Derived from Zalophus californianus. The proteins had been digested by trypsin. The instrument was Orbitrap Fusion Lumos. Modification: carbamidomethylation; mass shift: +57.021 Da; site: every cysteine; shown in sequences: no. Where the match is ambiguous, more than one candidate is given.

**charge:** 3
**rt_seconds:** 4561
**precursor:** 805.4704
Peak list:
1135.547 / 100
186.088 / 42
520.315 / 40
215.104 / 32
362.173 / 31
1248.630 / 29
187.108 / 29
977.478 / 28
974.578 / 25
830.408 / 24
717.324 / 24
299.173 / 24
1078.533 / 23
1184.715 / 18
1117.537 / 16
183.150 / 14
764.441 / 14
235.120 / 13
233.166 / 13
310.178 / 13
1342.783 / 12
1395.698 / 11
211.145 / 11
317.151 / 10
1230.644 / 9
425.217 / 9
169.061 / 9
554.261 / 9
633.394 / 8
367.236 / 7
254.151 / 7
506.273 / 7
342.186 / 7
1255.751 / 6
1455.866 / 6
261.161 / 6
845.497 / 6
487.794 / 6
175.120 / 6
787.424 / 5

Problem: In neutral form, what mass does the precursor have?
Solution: Using (m/z − 1.00728) × 3, the mass is 2413.389 Da.

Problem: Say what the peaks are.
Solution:
b2 186.088
y4 520.315
y8 974.578
b3 299.173
y10 1184.715
y6 764.441
y2 310.178
y12 1342.783
b2-NH3 169.061
y5 633.394
internal-PHLSA 506.273
internal-PIM 342.186
y11 1255.751
y13 1455.866
y15++ 845.497
y8++ 487.794

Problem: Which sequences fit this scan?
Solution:
#1 ANLLEIAPHLSAPLPIMLPIYK (99%)
Another precursor seems to contribute: DVFLGTFLYEYSR, 2+, precursor 805.40. Ions: y1 175.120, b2 215.104, b3 362.173, y3 425.217, y4 554.261, y5 717.324, y6 830.408, y7 977.478, y9 1135.547, y10 1248.630, y11 1395.698